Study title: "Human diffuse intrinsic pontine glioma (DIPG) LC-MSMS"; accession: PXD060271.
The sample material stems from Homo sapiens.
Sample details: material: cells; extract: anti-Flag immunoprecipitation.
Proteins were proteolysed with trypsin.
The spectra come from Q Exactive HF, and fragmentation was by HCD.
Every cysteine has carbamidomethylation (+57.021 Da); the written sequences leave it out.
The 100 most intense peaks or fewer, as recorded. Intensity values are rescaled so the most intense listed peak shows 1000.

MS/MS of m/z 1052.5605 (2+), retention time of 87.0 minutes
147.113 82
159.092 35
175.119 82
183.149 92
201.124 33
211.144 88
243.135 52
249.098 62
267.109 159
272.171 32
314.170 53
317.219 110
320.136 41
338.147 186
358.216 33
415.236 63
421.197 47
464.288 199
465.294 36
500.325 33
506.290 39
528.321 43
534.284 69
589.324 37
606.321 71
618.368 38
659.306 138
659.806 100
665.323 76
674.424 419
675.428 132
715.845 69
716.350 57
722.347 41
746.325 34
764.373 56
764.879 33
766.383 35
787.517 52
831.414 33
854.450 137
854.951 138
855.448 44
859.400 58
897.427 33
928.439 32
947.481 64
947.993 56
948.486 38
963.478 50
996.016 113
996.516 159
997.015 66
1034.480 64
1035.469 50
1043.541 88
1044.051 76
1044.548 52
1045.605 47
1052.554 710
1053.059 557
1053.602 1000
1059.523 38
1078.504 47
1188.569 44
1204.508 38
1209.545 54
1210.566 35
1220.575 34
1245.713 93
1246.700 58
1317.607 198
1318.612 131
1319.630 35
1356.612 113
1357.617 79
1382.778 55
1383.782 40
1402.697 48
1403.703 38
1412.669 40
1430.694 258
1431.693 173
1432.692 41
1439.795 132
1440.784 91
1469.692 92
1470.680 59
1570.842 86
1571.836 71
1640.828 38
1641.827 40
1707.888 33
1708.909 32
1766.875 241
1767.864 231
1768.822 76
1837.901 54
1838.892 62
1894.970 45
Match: IPWHMGHSIEEIPIFGLK
Probability: 99%
Modified residues: none | Formula: C100H150N24O24S | Theoretical neutral mass: 2103.0976 Da | Precursor error: +4.2 ppm | Cleavages seen: 15 of 17 | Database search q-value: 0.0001 | Species: Homo sapiens | Measured neutral mass: 2103.106 Da
Fragment annotation: y(1) 147.113, immonium W 159.092, a(2) 183.149, internal SI 201.124, b(2) 211.144, internal IE 243.135, y(3) 317.219, internal PIF 358.216, internal PIFG 415.236, internal PWH 421.197, y(4) 464.288, y(4) isotope 465.294, a(4) 506.290, internal PIFGL 528.321, b(4) 534.284, b(11)++ 659.306, b(11)++ isotope 659.806, b(5) 665.323, y(6) 674.424, y(6) isotope 675.428, b(12)++ 715.845, b(12)++ isotope 716.350, b(6) 722.347, internal PWHMGH 746.325, b(13)++ 764.373, b(13)++ isotope 764.879, y(7) 787.517, a(7) 831.414, y(15)++ 854.450, y(15)++ isotope 854.951, y(15)++ 2nd isotope 855.448, b(7) 859.400, b(8)-H2O 928.439, y(16)++ 947.481, y(17)++ 996.016, y(17)++ isotope 996.516, y(17)++ 2nd isotope 997.015, p-H2O++ 1043.541, p-H2O++ isotope 1044.051, p-H2O++ 2nd isotope 1044.548, y(9) 1045.605, p++ 1052.554, p++ isotope 1053.059, b(9) 1059.523, b(10) 1188.569, y(11) 1245.713, b(11) 1317.607, b(11) isotope 1318.612, y(12) 1382.778, y(12) isotope 1383.782, a(12) 1402.697, a(12) isotope 1403.703, b(12)-H2O 1412.669, b(12) 1430.694, b(12) isotope 1431.693, b(12) 2nd isotope 1432.692, y(13) 1439.795, y(14) 1570.842, y(14) isotope 1571.836, b(14) 1640.828, b(14) isotope 1641.827, y(15) 1707.888